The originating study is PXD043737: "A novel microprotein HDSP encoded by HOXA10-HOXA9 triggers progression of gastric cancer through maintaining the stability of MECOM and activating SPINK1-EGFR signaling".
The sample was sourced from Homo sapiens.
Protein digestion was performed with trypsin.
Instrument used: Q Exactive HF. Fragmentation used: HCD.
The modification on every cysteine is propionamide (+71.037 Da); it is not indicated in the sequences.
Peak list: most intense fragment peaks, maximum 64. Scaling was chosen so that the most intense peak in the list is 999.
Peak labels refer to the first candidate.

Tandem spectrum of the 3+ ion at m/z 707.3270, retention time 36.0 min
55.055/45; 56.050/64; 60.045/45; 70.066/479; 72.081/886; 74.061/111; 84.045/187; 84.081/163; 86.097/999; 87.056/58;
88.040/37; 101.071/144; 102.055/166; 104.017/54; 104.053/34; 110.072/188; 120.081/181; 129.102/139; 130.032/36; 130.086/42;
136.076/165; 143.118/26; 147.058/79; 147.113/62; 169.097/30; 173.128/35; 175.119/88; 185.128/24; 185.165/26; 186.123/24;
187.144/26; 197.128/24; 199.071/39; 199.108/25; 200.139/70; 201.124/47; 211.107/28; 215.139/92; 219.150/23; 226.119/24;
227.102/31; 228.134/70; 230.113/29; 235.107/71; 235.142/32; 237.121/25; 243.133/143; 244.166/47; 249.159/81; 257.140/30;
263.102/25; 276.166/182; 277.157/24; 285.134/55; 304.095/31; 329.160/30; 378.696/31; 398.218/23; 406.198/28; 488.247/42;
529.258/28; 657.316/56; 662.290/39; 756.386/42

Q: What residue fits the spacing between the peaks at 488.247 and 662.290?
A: The peaks are 174.043 apart, matching cysteine (C) with propionamide with residue mass 174.046.

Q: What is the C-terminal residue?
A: Arginine, written R.

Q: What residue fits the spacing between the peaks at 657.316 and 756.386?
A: A residue mass of 99.068, that of valine (V), matches the observed gap of 99.070.

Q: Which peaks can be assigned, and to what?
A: {"175.119": "y1+", "276.166": "y2+", "488.247": "y4+", "662.290": "y5+", "285.134": "b2+", "398.218": "b3+", "529.258": "b4+", "657.316": "b5+", "329.160": "b5++", "756.386": "b6+", "378.696": "b6++", "257.140": "a2+", "200.139": "int QV-CO", "228.134": "int QV", "230.113": "int TQ", "304.095": "int CE", "70.066": "Imm-P", "72.081": "Imm-V", "74.061": "Imm-T", "84.045": "Imm-E-H2O", "86.097": "Imm-L/I", "88.040": "Imm-D", "101.071": "Imm-Q", "102.055": "Imm-E", "104.053": "Imm-M", "110.072": "Imm-H", "120.081": "Imm-F"}

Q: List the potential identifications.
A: {"HFIMQVVCEATQCPDTR": "near certain"}

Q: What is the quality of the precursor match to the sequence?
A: The calculated value is m/z 707.3289, and the resulting error is -2.7 ppm.